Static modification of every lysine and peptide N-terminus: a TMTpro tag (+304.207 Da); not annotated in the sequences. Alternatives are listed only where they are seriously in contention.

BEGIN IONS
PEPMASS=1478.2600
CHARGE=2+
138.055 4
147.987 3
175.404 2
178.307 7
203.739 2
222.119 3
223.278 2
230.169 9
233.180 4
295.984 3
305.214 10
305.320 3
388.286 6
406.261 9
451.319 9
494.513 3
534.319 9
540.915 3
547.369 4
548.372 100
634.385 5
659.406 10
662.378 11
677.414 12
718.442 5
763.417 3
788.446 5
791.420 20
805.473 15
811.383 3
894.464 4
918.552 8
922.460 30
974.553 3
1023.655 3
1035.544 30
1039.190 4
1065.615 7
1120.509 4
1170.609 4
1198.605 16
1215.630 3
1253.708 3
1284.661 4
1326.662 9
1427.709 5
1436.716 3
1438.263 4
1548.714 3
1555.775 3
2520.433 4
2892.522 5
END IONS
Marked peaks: 451.319 = y(1), 548.372 = y(2), 677.414 = y(3), 805.473 = y(4), 918.552 = y(5), 1065.615 = y(6), 1253.708 = y(8), 406.261 = b(1), 534.319 = b(2), 662.378 = b(3), 791.420 = b(4), 922.460 = b(5), 1035.544 = b(6), 1198.605 = b(7), 1326.662 = b(8), 1427.709 = b(9), 1555.775 = b(10), 659.406 = y(3)-H2O, 788.446 = y(4)-NH3, 634.385 = a(3), 894.464 = a(5), 1170.609 = a(7), 305.214 = cleaved tag
Assignment: TQQEMLYQTQM[Oxidation]STFIQEPK
Confidence in the match: firm, 99%
Modifications: oxidation on M11 | Matched intensity: 75% | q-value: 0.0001 | Taxon: Mus musculus | Measured neutral mass: 2954.505 Da | Order not fixed by the main ion series: S12-T13

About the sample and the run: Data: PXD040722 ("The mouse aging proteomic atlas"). The sample is from Mus musculus. The sample: strain: C57BL/6J; genotype: wild type; mixed in run: ages 6, 15, 24 and 30 months. Proteins were digested with trypsin. MS instrument: Orbitrap Fusion Lumos.